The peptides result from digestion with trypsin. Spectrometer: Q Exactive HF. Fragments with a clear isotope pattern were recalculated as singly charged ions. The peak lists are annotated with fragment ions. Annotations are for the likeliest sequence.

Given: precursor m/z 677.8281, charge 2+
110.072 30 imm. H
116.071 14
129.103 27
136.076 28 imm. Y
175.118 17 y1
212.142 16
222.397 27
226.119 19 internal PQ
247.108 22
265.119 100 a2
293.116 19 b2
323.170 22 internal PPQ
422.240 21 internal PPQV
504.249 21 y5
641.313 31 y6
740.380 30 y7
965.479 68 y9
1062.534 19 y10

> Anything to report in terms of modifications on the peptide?
Negative.

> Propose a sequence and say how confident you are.
#1 EYPPQVHGNTGR, 0.99

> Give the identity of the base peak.
The annotation at m/z 265.119 is a2, which stands for the first 2 residues (EY), charge 1+, minus CO.

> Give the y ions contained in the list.
y1, y5, y6, y7, y9 and y10.

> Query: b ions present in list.
b2.

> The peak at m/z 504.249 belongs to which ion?
The peak at m/z 504.249 is y5: the last 5 residues (GNTGR), charge 1+.